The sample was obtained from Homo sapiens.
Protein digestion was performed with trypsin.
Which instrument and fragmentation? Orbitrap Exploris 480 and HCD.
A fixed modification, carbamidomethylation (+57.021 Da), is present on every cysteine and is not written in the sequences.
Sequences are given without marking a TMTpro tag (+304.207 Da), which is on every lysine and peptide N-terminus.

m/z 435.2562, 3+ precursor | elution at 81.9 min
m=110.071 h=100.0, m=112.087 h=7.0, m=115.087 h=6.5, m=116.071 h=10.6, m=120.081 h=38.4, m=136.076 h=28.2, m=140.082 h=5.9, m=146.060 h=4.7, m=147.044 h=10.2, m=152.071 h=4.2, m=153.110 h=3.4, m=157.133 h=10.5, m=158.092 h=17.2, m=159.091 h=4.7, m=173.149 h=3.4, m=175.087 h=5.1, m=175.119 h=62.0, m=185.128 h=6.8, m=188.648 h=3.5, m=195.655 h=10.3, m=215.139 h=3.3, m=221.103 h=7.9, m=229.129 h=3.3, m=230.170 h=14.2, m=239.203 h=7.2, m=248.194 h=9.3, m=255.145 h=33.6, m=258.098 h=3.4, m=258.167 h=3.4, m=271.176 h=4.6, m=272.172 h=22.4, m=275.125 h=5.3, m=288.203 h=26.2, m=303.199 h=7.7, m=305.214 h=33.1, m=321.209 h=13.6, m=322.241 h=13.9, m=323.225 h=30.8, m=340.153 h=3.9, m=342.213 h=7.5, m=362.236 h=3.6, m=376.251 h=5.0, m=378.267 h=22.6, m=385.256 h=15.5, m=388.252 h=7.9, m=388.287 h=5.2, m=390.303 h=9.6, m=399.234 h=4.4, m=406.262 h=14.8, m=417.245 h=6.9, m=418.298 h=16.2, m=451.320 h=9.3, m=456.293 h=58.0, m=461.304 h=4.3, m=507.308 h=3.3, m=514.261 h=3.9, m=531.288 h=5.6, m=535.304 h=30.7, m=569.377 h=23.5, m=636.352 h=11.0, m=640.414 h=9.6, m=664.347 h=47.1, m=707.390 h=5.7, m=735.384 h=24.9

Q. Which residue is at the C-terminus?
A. R (arginine).

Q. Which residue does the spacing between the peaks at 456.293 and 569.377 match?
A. The distance between the peaks is 113.084, which fits the residue mass of leucine or isoleucine (L/I), 113.084.

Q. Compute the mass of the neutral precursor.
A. A neutral mass of 1302.747 Da follows from (m/z − 1.00728) × 3.

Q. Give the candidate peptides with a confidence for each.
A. {"TEEALALPR": "99%"}

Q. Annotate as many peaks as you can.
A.
ion	m/z
y1	175.119
y2	272.172
y3	385.256
y4	456.293
y5	569.377
y6	640.414
b1	406.262
b2	535.304
b3	664.347
b4	735.384
y1-NH3	158.092
y2-NH3	255.145
a1	378.267
a2	507.308
a3	636.352
a4	707.390
internal AL-CO	157.133
internal AL	185.128
imm. R-NH3	112.087
tag ion	305.214

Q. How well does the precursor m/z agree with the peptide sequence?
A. The theoretical value, m/z 435.2562, yields a relative error of 0.0 ppm.

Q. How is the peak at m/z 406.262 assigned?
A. Assignment for m/z 406.262: b1, i.e. the first residue (T), charge 1+.

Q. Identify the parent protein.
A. Bifunctional epoxide hydrolase 2 (EPHX2, P34913), residues 26 to 34.